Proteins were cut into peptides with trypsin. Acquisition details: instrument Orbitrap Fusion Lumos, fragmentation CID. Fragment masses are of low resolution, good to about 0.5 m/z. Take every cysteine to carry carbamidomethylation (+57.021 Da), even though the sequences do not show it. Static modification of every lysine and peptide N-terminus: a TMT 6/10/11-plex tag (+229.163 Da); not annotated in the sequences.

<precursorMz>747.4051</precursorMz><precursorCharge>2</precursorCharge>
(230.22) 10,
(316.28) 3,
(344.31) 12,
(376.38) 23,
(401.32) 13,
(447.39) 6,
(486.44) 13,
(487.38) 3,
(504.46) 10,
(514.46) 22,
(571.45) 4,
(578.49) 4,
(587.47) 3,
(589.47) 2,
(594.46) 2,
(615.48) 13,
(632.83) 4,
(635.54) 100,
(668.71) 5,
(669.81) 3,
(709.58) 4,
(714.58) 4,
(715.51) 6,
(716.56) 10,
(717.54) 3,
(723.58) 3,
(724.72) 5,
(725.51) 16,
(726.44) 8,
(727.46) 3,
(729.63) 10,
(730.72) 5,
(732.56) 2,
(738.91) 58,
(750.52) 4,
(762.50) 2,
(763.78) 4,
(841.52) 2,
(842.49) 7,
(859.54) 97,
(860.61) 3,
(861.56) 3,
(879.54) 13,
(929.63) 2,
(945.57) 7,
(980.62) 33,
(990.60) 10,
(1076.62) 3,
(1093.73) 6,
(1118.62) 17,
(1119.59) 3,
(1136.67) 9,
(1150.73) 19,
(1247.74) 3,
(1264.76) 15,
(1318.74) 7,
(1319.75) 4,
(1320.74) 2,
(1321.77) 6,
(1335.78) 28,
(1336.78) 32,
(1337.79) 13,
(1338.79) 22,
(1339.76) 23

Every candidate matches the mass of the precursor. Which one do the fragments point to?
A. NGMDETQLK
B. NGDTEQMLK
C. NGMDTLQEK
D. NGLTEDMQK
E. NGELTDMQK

NGLTEDMQK (D).

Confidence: firm
Matched peaks: 316.28 a1, 344.31 b1, 376.38 y1, 401.32 b2, 486.44 a3 or y2-H2O, 504.46 y2, 514.46 b3, 587.47 a4, 615.48 b4, 635.54 y3, 716.56 a5, 732.56 y4-H2O, 750.52 y4, 841.52 b6-H2O, 842.49 b6-NH3, 859.54 b6, 860.61 b6 iso1, 861.56 y5-H2O, 879.54 y5, 980.62 y6, 990.60 b7, 1076.62 y7-NH3, 1093.73 y7, 1118.62 b8, 1119.59 b8 iso1, 1150.73 y8